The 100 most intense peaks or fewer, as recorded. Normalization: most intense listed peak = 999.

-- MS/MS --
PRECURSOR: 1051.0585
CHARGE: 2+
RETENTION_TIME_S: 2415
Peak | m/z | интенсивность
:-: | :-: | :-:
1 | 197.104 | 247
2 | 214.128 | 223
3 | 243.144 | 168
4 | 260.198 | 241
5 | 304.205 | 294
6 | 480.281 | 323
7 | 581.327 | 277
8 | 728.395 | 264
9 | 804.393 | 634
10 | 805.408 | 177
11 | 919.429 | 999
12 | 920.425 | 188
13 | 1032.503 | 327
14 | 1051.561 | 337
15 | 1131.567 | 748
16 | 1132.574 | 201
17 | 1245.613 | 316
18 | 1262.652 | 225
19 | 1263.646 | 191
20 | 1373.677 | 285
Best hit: GRQFLSDDIVNKFTGYLK
Posterior probability: 0.99
PTMs: none; Calculated monoisotopic mass: 2100.1004 Da; Share of listed intensity explained: 77%; Bond coverage: 10 of 17; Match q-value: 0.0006; Observed mass: 2100.102 Da; Stretches of unproven order: G1-R2, Q3-D7, G15-Y16, L17-K18
Annotated peaks: 260.198 -> y2; 480.281 -> y4; 581.327 -> y5; 728.395 -> y6; 214.128 -> b2; 804.393 -> b7; 919.429 -> b8; 1032.503 -> b9; 1131.567 -> b10; 1245.613 -> b11; 197.104 -> b2-NH3; 243.144 -> int NK; 920.425 -> b8 iso1; 1132.574 -> b10 iso1

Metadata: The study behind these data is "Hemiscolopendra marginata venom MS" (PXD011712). Species sampled: Hemiscolopendra marginata. Proteins were proteolysed with trypsin. Spectra were acquired on Q Exactive.